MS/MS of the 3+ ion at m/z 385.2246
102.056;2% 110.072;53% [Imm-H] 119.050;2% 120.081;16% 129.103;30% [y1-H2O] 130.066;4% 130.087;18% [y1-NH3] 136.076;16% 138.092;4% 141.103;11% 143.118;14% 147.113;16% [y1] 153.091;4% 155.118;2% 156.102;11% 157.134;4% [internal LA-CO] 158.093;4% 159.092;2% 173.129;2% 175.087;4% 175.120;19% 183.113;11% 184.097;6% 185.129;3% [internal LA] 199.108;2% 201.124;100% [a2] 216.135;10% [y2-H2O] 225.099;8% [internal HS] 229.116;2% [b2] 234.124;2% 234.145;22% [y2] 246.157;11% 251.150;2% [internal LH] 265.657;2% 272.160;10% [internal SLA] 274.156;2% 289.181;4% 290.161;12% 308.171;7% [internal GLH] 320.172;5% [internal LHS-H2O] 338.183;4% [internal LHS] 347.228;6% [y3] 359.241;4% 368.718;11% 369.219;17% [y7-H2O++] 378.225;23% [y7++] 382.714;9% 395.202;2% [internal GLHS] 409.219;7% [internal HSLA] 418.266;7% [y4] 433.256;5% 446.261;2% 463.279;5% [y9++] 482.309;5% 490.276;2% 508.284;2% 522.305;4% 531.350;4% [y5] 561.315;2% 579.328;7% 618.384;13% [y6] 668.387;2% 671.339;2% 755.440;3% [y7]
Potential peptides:
1. DLGLHSLALSK, 99%
Mods: none
Elemental formula: C51H88N14O16
Monoisotopic mass: 1152.6503 Da
Backbone bonds with an ion: 8 of 10
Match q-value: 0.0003
From protein: 5'-3' exoribonuclease 1 (NCU06678, Q7S7J5)
Position in protein: 981-991
Organism: Neurospora crassa
Precursor neutral mass: 1152.652 Da
Residues the ladder does not order: D1-L2, G3-L4

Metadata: Organism(s): Neurospora crassa. Sample details: strain: FGSC 2489; genotype: wild type; medium: Vogel's salts, pre-grown on 2% sucrose; treatment: D-xylose; dose: 2 mM; time: 2 minute. The digesting enzyme was trypsin. Source instrument: Q Exactive.